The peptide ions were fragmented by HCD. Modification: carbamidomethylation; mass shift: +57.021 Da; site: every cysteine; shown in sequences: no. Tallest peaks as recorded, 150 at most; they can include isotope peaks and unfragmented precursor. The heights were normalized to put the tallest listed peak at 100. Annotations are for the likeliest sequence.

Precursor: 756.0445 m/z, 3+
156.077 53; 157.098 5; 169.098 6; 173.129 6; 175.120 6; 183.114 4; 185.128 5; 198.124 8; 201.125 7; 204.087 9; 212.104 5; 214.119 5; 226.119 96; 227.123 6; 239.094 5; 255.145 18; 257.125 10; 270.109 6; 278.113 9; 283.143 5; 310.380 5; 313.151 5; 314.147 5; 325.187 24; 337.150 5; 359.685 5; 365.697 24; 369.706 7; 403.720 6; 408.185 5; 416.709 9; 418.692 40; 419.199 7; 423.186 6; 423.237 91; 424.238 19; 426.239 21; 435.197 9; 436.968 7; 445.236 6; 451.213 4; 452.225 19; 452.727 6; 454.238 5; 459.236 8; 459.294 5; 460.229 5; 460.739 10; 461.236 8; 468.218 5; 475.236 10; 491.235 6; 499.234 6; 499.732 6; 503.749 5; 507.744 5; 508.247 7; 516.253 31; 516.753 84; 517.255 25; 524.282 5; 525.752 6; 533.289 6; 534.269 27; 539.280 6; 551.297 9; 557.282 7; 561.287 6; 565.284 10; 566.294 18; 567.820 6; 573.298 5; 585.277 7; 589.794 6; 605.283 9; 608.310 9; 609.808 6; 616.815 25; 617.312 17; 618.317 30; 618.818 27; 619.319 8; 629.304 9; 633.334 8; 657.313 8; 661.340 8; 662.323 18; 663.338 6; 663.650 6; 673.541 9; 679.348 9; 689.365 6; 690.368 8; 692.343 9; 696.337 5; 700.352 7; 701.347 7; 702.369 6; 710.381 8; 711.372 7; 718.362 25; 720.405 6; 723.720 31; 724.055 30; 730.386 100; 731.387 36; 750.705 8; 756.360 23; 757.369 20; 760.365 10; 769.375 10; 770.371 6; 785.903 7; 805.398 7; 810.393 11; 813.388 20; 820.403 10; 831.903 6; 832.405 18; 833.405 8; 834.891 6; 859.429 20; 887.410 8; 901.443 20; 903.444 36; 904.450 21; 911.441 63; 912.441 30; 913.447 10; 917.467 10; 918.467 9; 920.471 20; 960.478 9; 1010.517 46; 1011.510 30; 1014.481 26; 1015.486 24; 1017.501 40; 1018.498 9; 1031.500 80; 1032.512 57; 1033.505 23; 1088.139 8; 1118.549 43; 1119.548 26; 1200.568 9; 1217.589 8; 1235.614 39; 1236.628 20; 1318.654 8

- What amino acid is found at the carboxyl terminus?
  H = histidine.

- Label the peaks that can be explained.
  y1 156.077, y2 255.145, y4 423.237, y5 551.297, y6 679.348, y7 810.393, y8 911.441, y9 1010.517, y11 1235.614, y11++ 618.317, b2 212.104, b4 468.218, b5 605.283, b6 718.362, b6++ 359.685, b7 832.405, b7++ 416.709, b8 903.444, b8++ 452.225, b9 1031.500, b9++ 516.253, y5-NH3 534.269, y6-NH3 662.323, y11-H2O 1217.589, y11-NH3++ 609.808, b6-H2O 700.352, b6-NH3 701.347, b9-NH3 1014.481, b9-NH3++ 507.744, a6 690.368, int(NAQ) 314.147, int(PQV) 325.187, int(PQQH) 491.235, y4 13C 424.238, b8++ 13C 452.727, y11++ 13C 618.818, y11++ 13C2 619.319, b7 13C 833.405, b8 13C 904.450, y8 13C 912.441, y8 13C2 913.447, b9-NH3 13C 1015.486, b9 13C 1032.512

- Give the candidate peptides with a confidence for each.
  NPQQHLNAQPQVTMQQPAVH
Probability: 99%

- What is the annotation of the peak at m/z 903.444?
  Assignment for m/z 903.444: b8, i.e. the first 8 residues (NPQQHLNA), charge 1+.

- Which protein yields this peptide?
  Polyadenylate-binding protein 1 (PABPC1, P11940), residues 519 to 538.

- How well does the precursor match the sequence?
  Computed m/z 756.0430, giving +1.9 ppm error.